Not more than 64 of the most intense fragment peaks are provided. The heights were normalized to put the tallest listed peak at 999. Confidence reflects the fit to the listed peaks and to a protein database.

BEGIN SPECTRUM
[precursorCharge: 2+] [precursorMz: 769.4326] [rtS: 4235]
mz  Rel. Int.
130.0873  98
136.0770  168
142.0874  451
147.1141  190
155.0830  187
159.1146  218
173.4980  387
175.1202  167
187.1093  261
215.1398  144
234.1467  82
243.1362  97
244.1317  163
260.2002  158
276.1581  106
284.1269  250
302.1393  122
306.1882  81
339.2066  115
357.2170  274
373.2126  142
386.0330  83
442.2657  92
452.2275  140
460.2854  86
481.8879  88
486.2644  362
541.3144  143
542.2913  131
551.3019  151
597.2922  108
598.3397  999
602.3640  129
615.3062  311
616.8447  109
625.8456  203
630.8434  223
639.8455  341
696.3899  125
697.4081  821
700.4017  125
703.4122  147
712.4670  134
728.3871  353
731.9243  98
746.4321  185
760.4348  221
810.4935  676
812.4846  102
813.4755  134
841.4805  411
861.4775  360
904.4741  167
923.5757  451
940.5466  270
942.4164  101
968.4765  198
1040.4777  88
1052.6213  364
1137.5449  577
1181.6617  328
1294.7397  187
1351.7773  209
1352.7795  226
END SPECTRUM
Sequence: K(+58.01)GLEELLVGGSHLK 75%
Neutral mass: 1536.851 Da
Interpreted peaks: y1-NH3 at 130.0873, y1 at 147.1141, a1 at 159.1146, internal-LE-CO at 215.1398, internal-LE at 243.1362, b2 at 244.1317, y2 at 260.2002, b3-H2O at 339.2066, b3 at 357.2170, b4 at 486.2644, y5 at 541.3144, b5-H2O at 597.2922, y6 at 598.3397, b5 at 615.3062, b12-H2O 2+ at 630.8434, b12 2+ at 639.8455, b13 2+ at 696.3899, y7 at 697.4081, b6 at 728.3871, parent-H2O 2+ at 760.4348, y8 at 810.4935, a7 at 813.4755, b7 at 841.4805, y9 at 923.5757, b8 at 940.5466, y10 at 1052.6213, y11 at 1181.6617, y12 at 1294.7397, y13 at 1351.7773, y13 isotope at 1352.7795

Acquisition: Sample origin: Sus scrofa. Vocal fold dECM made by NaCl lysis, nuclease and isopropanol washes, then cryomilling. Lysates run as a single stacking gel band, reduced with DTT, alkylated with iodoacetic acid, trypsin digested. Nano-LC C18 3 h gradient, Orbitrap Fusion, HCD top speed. Sample details: material: small intestinal submucosa; treatment: decellularized (commercial). The protease here was trypsin. Spectra from Orbitrap Fusion.